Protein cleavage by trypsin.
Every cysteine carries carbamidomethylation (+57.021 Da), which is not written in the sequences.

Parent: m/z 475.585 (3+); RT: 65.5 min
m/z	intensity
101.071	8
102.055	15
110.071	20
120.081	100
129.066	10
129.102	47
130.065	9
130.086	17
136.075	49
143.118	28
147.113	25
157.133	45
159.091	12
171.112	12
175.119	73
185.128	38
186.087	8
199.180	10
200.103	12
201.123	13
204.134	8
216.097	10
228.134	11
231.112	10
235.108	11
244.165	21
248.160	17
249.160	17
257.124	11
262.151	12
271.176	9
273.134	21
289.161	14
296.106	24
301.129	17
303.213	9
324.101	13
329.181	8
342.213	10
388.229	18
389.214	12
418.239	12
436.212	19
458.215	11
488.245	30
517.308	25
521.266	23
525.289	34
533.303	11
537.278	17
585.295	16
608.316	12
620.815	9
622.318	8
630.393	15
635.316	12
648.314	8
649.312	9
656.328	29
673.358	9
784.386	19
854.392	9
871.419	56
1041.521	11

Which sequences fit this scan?
#1 LAAGAGLSQMHVNR, probability 99%

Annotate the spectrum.
101.07 imm(Q) | 110.07 imm(H) | 157.13 a2 | 175.12 y1 | 185.13 b2 | 186.09 int GAG | 200.10 int AAG | 257.12 int AGAG | 289.16 y2 | 329.18 int LSQ | 388.23 y3 | 436.21 y7^2 | 521.27 y9^2 | 525.29 y4 | 585.30 y11^2 | 620.82 y12^2 | 656.33 y5 | 784.39 y6 | 854.39 y7-NH3 | 871.42 y7 | 1041.52 y9

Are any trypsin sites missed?
It has none.

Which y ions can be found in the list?
y1, y2, y3, y4, y5, y6, y7, y9, y11 and y12.